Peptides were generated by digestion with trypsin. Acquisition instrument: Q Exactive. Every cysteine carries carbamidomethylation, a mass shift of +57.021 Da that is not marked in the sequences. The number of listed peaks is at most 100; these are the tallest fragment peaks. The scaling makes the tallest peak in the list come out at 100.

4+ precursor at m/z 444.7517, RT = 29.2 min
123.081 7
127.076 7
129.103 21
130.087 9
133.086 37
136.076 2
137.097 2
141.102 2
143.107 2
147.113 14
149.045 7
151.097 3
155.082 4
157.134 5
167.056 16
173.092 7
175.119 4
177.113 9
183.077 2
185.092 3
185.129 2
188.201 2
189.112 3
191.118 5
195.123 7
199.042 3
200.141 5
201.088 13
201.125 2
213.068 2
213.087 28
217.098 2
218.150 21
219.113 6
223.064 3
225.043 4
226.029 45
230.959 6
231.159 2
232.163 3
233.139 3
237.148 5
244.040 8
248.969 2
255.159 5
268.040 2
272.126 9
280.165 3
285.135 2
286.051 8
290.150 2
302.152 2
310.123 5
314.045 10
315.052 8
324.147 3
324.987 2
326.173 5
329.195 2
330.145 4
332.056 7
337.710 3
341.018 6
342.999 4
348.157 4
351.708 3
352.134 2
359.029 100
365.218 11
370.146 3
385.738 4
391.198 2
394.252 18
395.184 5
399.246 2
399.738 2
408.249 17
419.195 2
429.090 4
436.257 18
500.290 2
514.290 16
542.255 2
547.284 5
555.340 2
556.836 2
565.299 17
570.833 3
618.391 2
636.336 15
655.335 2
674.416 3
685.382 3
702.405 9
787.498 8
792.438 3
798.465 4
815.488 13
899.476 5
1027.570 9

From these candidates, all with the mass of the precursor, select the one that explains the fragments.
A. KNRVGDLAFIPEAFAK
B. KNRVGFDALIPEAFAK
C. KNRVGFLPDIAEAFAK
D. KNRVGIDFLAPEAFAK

The peptide is KNRVGFLPDIAEAFAK (C).

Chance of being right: 0.99
Peak annotations: 129.103 -> y1-18, 130.087 -> y1-17, 147.113 -> y1, 200.141 -> y2-18, 201.125 -> y2-17, 218.150 -> y2, 272.126 -> internal-AEA, 290.150 -> internal-AFA, 326.173 -> internal-LPD, 330.145 -> internal-EAF-18, 348.157 -> internal-EAF, 351.708 -> b6^2+, 365.218 -> y3, 399.246 -> b3, 399.738 -> b7-17^2+, 408.249 -> b7^2+, 419.195 -> internal-AEAF, 436.257 -> y4, 514.290 -> b9^2+, 547.284 -> y5-18, 555.340 -> b5, 565.299 -> y5, 570.833 -> b10^2+, 636.336 -> y6, 685.382 -> b6-17, 702.405 -> b6, 787.498 -> a7, 798.465 -> b7-17, 815.488 -> b7, 1027.570 -> b9